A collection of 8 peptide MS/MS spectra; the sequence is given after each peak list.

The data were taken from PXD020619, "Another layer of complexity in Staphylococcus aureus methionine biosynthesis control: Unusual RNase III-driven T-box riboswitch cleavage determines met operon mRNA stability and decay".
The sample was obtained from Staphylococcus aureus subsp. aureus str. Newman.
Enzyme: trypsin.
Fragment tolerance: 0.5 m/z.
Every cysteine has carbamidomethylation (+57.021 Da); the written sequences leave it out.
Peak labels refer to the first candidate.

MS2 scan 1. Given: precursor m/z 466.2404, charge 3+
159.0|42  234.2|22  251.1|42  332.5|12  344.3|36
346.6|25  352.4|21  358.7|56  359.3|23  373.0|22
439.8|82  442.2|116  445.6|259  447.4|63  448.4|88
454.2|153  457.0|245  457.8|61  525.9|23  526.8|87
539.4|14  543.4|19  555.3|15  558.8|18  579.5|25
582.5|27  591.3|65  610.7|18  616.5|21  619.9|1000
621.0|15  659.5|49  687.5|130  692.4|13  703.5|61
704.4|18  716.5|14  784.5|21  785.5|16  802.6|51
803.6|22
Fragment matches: 687.5: y6, 344.3: y6 2+, 526.8: y9 2+, 591.3: y10 2+, 619.9: y11 2+, 159.0: b2, 442.2: b5-H2O, 445.6: b9-H2O 2+
Hits:
1) GTGEDIHPTTLQK (90%)
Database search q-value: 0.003; Species: Staphylococcus aureus; Measured neutral mass: 1395.699 Da; Order taken from the database: G1-T2, D5-H7, P8-K13

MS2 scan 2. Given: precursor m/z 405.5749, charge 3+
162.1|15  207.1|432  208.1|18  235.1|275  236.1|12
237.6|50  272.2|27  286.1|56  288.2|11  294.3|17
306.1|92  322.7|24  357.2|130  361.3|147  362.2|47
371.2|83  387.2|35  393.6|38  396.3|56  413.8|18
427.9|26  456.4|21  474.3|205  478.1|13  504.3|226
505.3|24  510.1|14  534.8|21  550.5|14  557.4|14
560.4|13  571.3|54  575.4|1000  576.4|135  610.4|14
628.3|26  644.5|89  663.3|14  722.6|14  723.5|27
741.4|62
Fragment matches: 361.3: y3, 474.3: y4, 237.6: y4 2+, 644.5: y6, 322.7: y6 2+, 387.2: y7 2+, 571.3: b5, 286.1: b5 2+, 628.3: b6, 741.4: b7, 371.2: b7 2+, 427.9: b8 2+, 534.8: b10 2+, 456.4: y4-H2O, 723.5: b7-H2O, 306.1: b6-H2O 2+ or b6-NH3 2+
Hits:
1) DGRLEGLITIK (99%)
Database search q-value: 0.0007; Species: Staphylococcus aureus; Measured neutral mass: 1213.703 Da; Order taken from the database: D1-L4, T9-I10

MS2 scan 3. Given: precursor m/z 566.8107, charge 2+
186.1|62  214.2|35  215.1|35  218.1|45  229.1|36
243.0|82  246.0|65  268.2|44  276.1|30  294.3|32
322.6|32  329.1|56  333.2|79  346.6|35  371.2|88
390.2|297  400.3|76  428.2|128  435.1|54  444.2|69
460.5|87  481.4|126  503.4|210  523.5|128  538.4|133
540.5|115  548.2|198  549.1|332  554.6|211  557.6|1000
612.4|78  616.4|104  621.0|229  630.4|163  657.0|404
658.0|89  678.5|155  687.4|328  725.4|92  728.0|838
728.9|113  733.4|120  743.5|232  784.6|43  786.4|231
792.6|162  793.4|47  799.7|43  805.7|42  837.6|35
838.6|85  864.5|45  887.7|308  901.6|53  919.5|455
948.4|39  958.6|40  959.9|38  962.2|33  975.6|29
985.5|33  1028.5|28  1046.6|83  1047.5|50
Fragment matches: 333.2: y3, 390.2: y4, 503.4: y5, 616.4: y6, 687.4: y7, 786.4: y8, 887.7: y9, 246.0: b2, 630.4: b6, 743.5: b7, 901.6: b9, 958.6: b10, 214.2: y2-H2O, 229.1: b2-NH3, 329.1: b3-H2O, 428.2: b4-H2O, 612.4: b6-H2O, 725.4: b7-H2O, 218.1: a2, 557.6: precursor-H2O 2+
Hits:
1) NMTVAIIGTGR (99%)
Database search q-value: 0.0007; Measured neutral mass: 1131.607 Da; Order taken from the database: N1-M2

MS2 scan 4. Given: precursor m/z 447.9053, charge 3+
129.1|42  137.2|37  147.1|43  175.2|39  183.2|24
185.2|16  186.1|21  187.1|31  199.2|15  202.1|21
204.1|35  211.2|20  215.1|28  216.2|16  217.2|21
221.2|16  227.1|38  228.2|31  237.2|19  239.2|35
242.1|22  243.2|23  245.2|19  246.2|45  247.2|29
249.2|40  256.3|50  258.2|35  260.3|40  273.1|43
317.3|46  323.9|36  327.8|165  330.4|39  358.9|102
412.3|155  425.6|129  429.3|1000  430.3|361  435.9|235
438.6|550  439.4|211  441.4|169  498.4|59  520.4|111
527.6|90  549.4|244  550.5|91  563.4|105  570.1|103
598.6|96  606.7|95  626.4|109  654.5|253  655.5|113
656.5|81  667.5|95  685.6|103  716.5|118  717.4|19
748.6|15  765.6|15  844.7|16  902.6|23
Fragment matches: 147.1: y1, 204.1: y2, 716.5: y6, 358.9: y6 2+, 256.3: b2, 441.4: b4, 498.4: b5, 626.4: b6, 902.6: b8, 520.4: b9 2+, 570.1: b10 2+, 598.6: b11 2+, 186.1: y2-H2O, 187.1: y2-NH3, 239.2: b2-NH3, 717.4: y6 M+1
Hits:
1) RVQGGQFEHVGK (99%)
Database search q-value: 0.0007; Species: Staphylococcus aureus; Measured neutral mass: 1340.694 Da; Order taken from the database: R1-V2, Q3-G4, F7-E8

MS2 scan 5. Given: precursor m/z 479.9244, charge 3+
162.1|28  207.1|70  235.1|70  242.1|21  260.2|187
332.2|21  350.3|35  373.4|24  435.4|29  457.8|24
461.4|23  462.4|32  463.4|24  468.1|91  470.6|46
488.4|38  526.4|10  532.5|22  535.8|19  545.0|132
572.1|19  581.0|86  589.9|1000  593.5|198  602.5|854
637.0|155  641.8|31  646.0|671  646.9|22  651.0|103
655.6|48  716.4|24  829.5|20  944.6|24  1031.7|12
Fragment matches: 260.2: y2, 373.4: y6 2+, 488.4: y8 2+, 545.0: y9 2+, 602.5: y10 2+, 646.0: y11 2+, 235.1: b2, 350.3: b3, 468.1: b8 2+, 532.5: b9 2+, 589.9: b10 2+, 593.5: y10-H2O 2+, 637.0: y11-H2O 2+, 332.2: b3-H2O, 581.0: b10-H2O 2+, 207.1: a2
Hits:
1) FSDITENKKDIK (99%)
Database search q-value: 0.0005; Species: Staphylococcus aureus; Measured neutral mass: 1436.751 Da; Order taken from the database: T5-E6, N7-K8, I11-K12

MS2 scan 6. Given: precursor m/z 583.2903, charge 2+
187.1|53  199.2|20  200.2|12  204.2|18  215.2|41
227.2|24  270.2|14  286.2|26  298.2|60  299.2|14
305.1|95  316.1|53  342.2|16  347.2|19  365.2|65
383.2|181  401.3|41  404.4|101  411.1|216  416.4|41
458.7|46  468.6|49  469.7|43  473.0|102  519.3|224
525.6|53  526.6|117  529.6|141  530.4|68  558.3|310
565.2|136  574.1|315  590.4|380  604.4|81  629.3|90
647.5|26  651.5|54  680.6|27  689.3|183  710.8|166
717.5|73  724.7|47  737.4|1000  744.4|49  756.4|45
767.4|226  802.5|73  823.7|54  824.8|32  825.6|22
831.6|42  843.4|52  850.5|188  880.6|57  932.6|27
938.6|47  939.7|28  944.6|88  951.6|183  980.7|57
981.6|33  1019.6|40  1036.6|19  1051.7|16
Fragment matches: 204.2: y2, 305.1: y3, 404.4: y4, 519.3: y5, 590.4: y6, 737.4: y7, 850.5: y8, 1036.6: y10, 316.1: b3, 647.5: b6, 298.2: b3-H2O, 411.1: b4-H2O, 558.3: b5-H2O, 629.3: b6-H2O, 744.4: b7-H2O, 843.4: b8-H2O, 944.6: b9-H2O, 401.3: a4, 574.1: precursor-H2O 2+
Hits:
1) EGEIFADVTGK (99%)
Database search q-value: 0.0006; Measured neutral mass: 1164.566 Da; Order taken from the database: G2-E3, G10-K11

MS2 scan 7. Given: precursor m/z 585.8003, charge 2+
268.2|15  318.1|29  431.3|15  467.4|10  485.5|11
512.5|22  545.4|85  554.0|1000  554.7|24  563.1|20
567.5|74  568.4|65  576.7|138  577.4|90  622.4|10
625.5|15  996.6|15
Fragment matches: 512.5: y4, 576.7: precursor-H2O 2+
Hits:
1) RLM(ox)EISSYR (90%)
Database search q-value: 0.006; Species: Staphylococcus aureus; Measured neutral mass: 1169.586 Da; Order taken from the database: R1-I5, S6-R9

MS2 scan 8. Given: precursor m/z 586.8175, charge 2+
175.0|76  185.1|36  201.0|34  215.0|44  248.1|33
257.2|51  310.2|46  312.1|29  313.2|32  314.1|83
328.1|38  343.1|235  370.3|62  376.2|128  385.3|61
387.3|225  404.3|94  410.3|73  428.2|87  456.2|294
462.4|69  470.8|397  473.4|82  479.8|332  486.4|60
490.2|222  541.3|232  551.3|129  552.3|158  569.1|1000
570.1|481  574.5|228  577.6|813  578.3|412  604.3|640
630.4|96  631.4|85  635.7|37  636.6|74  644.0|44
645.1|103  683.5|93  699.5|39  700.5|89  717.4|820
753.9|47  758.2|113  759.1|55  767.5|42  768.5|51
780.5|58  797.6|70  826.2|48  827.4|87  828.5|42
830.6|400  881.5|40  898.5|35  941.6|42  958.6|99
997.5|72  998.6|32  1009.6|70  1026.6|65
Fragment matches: 376.2: y3, 490.2: y4, 604.3: y5, 717.4: y6, 830.6: y7, 958.6: y8, 479.8: y8 2+, 215.0: b2, 343.1: b3, 456.2: b4, 683.5: b6, 898.5: b8, 1026.6: b9, 257.2: y2-H2O, 470.8: y8-H2O 2+, 551.3: b5-H2O, 552.3: b5-NH3, 780.5: b7-NH3, 881.5: b8-NH3, 1009.6: b9-NH3, 428.2: a4, 577.6: precursor-H2O 2+
Hits:
1) VDQLLNNTQK (99%)
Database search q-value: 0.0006; Species: Staphylococcus aureus; Measured neutral mass: 1171.620 Da; Order taken from the database: V1-D2